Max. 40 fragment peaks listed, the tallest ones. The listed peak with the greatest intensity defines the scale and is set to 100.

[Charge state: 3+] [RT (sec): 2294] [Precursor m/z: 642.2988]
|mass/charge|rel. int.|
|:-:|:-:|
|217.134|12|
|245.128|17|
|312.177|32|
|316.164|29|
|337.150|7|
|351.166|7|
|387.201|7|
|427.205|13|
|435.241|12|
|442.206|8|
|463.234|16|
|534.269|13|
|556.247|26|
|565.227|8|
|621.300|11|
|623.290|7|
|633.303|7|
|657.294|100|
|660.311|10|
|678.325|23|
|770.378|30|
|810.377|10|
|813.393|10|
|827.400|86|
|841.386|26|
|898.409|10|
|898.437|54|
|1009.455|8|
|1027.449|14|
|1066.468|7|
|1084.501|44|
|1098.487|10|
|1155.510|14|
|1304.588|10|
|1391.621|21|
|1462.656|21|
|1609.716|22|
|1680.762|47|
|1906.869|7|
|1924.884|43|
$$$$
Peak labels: 217.134 = a2 | 245.128 = b2 | 312.177 = y2 | 316.164 = b3 | 427.205 = y3 | 435.241 = a4 | 463.234 = b4 | 534.269 = b5 | 556.247 = y4 | 621.300 = b6 | 657.294 = y5 | 660.311 = b7-H2O | 678.325 = b7 | 770.378 = y6 | 810.377 = y7-NH3 | 813.393 = a8 | 827.400 = y7 | 841.386 = b8 | 898.409 = b9 | 898.437 = y8 | 1027.449 = b10 | 1084.501 = y10 | 1098.487 = b11 | 1155.510 = b12 | 1304.588 = y12 | 1391.621 = y13 | 1462.656 = y14 | 1609.716 = y15 | 1680.762 = y16 | 1924.884 = precursor
Peptide candidates:
1. PFAFASGYGEAGLTEDHR | 99%
Chemical formula: C86H121N23O28
Share of listed intensity explained: 92%
Bond coverage: 15 of 17
Species: Caulobacter vibrioides
Order taken from the database: P1-F2, H17-R18

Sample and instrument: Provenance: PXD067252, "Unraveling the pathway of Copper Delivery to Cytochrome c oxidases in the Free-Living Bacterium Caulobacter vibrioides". In terms of species, the sample is from Caulobacter vibrioides NA1000. Recorded for this sample: strain: NA1000; material: whole cells. Digestion was done with trypsin. The instrument in this experiment was timsTOF Pro.